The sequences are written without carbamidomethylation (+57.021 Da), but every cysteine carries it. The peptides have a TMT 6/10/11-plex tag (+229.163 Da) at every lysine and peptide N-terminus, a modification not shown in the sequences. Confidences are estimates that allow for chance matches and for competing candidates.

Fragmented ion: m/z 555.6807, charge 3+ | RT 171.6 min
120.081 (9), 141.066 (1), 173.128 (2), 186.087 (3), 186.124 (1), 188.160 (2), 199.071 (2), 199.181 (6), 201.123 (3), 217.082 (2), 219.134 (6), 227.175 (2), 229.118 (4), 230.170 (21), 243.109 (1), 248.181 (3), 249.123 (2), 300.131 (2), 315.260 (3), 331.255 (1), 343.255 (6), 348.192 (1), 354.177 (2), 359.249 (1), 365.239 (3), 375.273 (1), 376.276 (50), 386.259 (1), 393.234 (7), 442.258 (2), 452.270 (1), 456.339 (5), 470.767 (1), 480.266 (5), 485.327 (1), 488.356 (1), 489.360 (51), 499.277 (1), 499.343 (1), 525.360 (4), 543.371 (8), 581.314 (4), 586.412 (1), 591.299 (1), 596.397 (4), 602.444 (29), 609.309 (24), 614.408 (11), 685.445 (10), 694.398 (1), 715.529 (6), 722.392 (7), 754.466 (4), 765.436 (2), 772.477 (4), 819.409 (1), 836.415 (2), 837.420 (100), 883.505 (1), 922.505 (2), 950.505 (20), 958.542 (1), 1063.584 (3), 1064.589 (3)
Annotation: 376.276 = y1+ | 489.360 = y2+ | 602.444 = y3+ | 715.529 = y4+ | 393.234 = b1+ | 480.266 = b2+ | 609.309 = b3+ | 722.392 = b4+ | 837.420 = b5+ | 950.505 = b6+ | 1063.584 = b7+ | 359.249 = y1-NH3+ | 591.299 = b3-H2O+ | 819.409 = b5-H2O+ | 365.239 = a1+ | 452.270 = a2+ | 581.314 = a3+ | 694.398 = a4+ | 922.505 = a6+ | 199.071 = int SE-H2O | 199.181 = int II-CO | 201.123 = int ID-CO | 217.082 = int SE | 227.175 = int II | 229.118 = int ID | 230.170 = whole tag | 1064.589 = b7+ iso1
Suggested sequence: YSEIDIILLK - 99%
Molecular formula: C73[13C]8H135N13[15N]2O21 | Bonds covered: 9 of 9 | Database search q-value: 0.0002 | Protein's organism: Homo sapiens | Precursor neutral mass: 1664.020 Da | Residues the ladder does not order: none

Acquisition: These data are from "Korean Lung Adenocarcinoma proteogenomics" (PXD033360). This sample is of Homo sapiens origin. Protein digestion was performed with trypsin. These are HCD spectra acquired on Q Exactive.